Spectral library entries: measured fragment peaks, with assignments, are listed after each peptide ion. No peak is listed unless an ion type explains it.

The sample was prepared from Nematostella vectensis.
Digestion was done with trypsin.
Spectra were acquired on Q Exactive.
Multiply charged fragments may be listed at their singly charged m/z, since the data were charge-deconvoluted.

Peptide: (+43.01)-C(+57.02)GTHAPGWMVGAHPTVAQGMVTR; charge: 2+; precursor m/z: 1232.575
[175.119,3] y1; [209.103,2] int. HA; [276.165,1] y2; [367.169,1] int. GTHA; [471.176,3] a4; [481.159,4] b4-H2O
[499.167,22] b4; [542.214,4] a5; [563.297,3] y5; [570.208,27] b5; [691.357,3] y6; [762.390,6] y7
[861.447,2] y8; [910.356,3] b8; [1041.393,2] b9; [1059.560,36] y10; [1140.449,2] b10; [1196.622,12] y11
[1267.654,2] y12; [1324.679,16] y13; [1405.586,5] b13; [1423.746,11] y14; [1554.790,9] y15; [1740.844,3] y16
[1797.903,2] y17; [1876.909,4] y18-H2O; [1894.938,100] y18; [1965.974,14] y19; [2103.036,8] y20; [2261.093,7] y22
Estimated probability: 85%